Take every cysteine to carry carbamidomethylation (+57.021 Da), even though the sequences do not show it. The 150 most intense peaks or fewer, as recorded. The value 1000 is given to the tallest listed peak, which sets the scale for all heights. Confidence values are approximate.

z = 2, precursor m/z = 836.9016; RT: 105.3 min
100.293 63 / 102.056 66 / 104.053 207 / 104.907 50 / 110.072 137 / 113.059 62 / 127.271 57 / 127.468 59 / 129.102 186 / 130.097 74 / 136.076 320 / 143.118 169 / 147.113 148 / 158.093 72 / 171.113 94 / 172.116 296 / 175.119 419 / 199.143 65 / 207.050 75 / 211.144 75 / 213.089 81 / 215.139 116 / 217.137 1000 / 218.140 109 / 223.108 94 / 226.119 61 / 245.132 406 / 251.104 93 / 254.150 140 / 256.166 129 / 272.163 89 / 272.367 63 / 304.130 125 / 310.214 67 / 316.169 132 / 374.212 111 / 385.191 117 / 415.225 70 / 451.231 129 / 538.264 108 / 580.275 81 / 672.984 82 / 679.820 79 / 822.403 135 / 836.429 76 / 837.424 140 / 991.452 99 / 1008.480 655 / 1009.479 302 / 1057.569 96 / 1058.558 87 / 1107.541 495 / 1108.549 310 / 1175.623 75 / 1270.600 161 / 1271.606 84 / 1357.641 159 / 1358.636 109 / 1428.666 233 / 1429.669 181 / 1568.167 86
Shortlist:
1) MIASYVGENKEFER, near certain
Monoisotopic mass: 1671.7927 Da; Precursor mass error: -2.4 ppm; Share of listed intensity explained: 67%; Bonds covered: 9 of 13; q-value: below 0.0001; Observed mass: 1671.789 Da
Matched peaks: {"175.119": "y1", "451.231": "y3", "580.275": "y4", "822.403": "y6", "1008.480": "y8", "1107.541": "y9", "1270.600": "y10", "1357.641": "y11", "1428.666": "y12", "245.132": "b2", "316.169": "b3", "158.093": "y1-NH3", "991.452": "y8-NH3", "385.191": "b4-H2O", "538.264": "b10-H2O^2", "217.137": "a2", "223.108": "internal SY-CO", "251.104": "internal SY", "254.150": "internal IAS-H2O", "272.163": "internal IAS", "102.056": "E immonium", "104.053": "M immonium", "136.076": "Y immonium", "218.140": "a2+i", "1009.479": "y8+i", "1108.549": "y9+i", "1271.606": "y10+i", "1358.636": "y11+i", "1429.669": "y12+i"}

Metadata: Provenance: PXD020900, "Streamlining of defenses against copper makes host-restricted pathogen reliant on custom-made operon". Source organism: Bordetella bronchiseptica. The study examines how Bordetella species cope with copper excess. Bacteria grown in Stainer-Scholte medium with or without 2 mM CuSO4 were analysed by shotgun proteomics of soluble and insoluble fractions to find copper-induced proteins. Conditions of this sample: material: cells; medium: Stainer-Scholte medium. Proteolytic enzyme: trypsin. Mass spectrometer: Q Exactive.